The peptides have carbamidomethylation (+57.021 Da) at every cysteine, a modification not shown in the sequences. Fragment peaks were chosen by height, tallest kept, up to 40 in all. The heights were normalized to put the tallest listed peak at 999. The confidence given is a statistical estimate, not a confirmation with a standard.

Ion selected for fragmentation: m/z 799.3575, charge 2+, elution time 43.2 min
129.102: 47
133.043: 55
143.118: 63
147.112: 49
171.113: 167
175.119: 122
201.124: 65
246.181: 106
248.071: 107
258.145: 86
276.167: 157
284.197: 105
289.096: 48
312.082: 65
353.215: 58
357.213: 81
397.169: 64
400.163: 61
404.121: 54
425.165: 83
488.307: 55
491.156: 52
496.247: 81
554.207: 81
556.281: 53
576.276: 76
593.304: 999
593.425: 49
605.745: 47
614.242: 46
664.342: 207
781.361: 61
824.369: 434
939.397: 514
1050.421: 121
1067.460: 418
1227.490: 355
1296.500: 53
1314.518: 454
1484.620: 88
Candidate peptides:
* IGLSCQDCAPGYTR: 99%
Molecular formula: C65H104N20O23S2
Theoretical neutral mass: 1596.7025 Da
Matched intensity: 85%
Cleavages seen: 12 of 13
Source protein: Basement membrane-specific heparan sulfate proteoglycan core protein (HSPG2, P98160)
Protein positions: 1537-1550
Taxon: Homo sapiens
Order not shown by the fragments: G11-Y12
Explained peaks: imm C(cam) (133.043), a2+ (143.118), b2+ (171.113), y1+ (175.119), LS internal (201.124), SC internal (248.071), GLS internal (258.145), y2+ (276.167), b3+ (284.197), CQ internal (289.096), b4-H2O+ (353.215), CQD internal (404.121), SCQD internal (491.156), y4+ (496.247), y5-NH3+ (576.276), y5+ (593.304), y10++ (614.242), y6+ (664.342), y7+ (824.369), y8+ (939.397), y9-NH3+ (1050.421), y9+ (1067.460), y10+ (1227.490), y11-H2O+ (1296.500), y11+ (1314.518), y13+ (1484.620)

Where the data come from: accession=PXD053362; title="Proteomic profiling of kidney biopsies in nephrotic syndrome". The sample was taken from Homo sapiens. The sample: material: laser-microdissected kidney biopsy tissue (FFPE); clinical group: idiopathic nephrotic syndrome. The peptides result from digestion with trypsin. Run on Orbitrap Exploris 480, fragmented with HCD.